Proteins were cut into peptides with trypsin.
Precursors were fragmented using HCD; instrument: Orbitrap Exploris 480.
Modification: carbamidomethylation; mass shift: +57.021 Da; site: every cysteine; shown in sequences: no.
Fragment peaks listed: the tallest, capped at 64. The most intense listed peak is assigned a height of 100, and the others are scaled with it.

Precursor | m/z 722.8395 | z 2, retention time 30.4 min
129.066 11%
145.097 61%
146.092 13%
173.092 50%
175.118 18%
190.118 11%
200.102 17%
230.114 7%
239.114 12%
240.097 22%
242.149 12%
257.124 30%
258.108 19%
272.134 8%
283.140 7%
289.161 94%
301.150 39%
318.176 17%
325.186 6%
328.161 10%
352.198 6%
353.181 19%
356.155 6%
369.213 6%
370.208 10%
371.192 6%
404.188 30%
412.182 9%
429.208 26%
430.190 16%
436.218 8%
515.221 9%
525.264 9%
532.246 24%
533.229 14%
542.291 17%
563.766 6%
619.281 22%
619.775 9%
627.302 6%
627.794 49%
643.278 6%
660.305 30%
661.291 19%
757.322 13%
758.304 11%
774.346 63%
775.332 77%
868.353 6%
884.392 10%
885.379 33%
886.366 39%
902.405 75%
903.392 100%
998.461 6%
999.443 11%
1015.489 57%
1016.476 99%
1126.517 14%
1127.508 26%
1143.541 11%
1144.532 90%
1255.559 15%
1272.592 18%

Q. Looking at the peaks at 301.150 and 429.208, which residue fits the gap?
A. Subtraction gives 128.058, which matches the residue mass of glutamine (Q) (128.059).

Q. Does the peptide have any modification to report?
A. No, nothing to report.

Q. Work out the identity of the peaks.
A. 145.097 is a2, 173.092 is b2, 175.118 is y1, 200.102 is internal-AQ, 230.114 is internal-QE-CO, 240.097 is internal-QE-H2O, 242.149 is internal-QL, 257.124 is internal-QQ, 258.108 is internal-QE, 272.134 is y2-NH3, 283.140 is b3-H2O, 289.161 is y2, 301.150 is b3, 328.161 is internal-AQQ, 370.208 is internal-QQL, 404.188 is y3, 412.182 is b4-NH3, 429.208 is b4, 515.221 is y4-H2O, 525.264 is b5-NH3, 533.229 is y4, 542.291 is b5, 563.766 is y9-H2O++, 627.794 is y10-H2O++, 643.278 is y5-H2O, 661.291 is y5, 757.322 is y6-H2O, 758.304 is y6-NH3, 775.332 is y6, 885.379 is y7-H2O, 886.366 is y7-NH3, 903.392 is y7, 998.461 is y8-H2O, 999.443 is y8-NH3, 1016.476 is y8, 1126.517 is y9-H2O, 1127.508 is y9-NH3, 1144.532 is y9, 1255.559 is y10-NH3, 1272.592 is y10

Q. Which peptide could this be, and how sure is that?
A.
#1 TAQQLQNQEDNR 0.99

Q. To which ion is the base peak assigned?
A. The identity of the m/z 903.392 peak is y7: the last 7 residues (QNQEDNR), charge 1+.

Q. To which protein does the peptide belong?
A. 11S globulin (DARMORV10_A06P47460.1, A0A816T6K7, Brassica napus), residues 257 to 268 (other genes whose proteins hold it: 1).

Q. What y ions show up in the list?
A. y1, y2, y3, y4, y5, y6, y7, y8, y9 and y10.

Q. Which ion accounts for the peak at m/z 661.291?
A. You are looking at y5 at m/z 661.291, which corresponds to the last 5 residues (QEDNR), charge 1+.